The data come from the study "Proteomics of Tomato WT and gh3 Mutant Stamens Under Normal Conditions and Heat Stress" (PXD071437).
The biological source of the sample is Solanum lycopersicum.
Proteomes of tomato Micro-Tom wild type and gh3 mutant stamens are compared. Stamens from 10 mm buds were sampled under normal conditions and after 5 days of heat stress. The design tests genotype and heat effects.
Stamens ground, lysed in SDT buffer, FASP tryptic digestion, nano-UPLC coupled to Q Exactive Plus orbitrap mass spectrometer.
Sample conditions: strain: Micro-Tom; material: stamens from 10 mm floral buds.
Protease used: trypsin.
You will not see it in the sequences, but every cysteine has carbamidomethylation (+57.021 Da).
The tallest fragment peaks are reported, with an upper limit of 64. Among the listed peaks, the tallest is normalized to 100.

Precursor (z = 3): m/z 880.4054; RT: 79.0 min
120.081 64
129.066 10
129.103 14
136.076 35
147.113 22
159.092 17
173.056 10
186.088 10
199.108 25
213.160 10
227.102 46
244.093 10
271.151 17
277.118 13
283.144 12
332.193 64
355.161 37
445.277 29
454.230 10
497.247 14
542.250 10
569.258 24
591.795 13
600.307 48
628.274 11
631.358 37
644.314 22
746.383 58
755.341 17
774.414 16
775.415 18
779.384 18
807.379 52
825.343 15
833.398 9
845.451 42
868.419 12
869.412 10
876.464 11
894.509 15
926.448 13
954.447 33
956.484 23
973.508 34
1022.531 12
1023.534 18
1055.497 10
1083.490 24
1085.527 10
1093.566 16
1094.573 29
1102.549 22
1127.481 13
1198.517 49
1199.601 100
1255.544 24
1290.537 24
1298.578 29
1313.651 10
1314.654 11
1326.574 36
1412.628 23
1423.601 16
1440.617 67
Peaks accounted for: 147.113: y1 +K | 332.193: y3 +GQ | 445.277: y4 +I | 631.358: y5 +W | 746.383: y6 +D | 845.451: y7 +V | 973.508: y8 +Q | 1102.549: y9 +E | 1199.601: y10 +P | 600.307: y10(2+) | 1313.651: y11 +N | 271.151: b3 +GGR | 497.247: b5 +PE | 644.314: b6 +F | 807.379: b7 +Y | 954.447: b8 +F | 1083.490: b9 +E | 542.250: b9(2+) | 1198.517: b10 +D | 1255.544: b11 +G | 628.274: b11(2+) | 1326.574: b12 +A | 1440.617: b13 +N | 129.103: y1-H2O | 956.484: y8-NH3 | 1085.527: y9-NH3 | 591.795: y10-NH3(2+) | 1423.601: b13-NH3 | 825.343: b15-NH3(2+) | 779.384: a7 | 926.448: a8 | 1055.497: a9 | 1298.578: a12 | 1412.628: a13 | 129.066: int. GA | 173.056: int. DG | 186.088: int. AN | 199.108: int. PE-CO | 227.102: int. PE | 244.093: int. DGA | 277.118: int. EF | 355.161: int. PEQ | 454.230: int. PEQV | 569.258: int. PEQVD | 755.341: int. PEQVDW | 120.081: Imm-F | 136.076: Imm-Y | 159.092: Imm-W | 1314.654: y11 M+1
Top hit: GGRPEFYFEDGANPEQVDWIGQK, 0.90
Modified residues: none; Elemental formula: C119H167N31O38; Theoretical neutral mass: 2638.2088 Da; Precursor error: -5.5 ppm; Backbone bonds with an ion: 18 of 22; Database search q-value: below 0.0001; From protein: NAD(P)-binding domain-containing protein (LOC101253410, A0A3Q7I008); Residues: 147-169; Organism: Solanum lycopersicum; Precursor neutral mass: 2638.194 Da; Stretches of unproven order: G1-R3, P4-E5, G21-Q22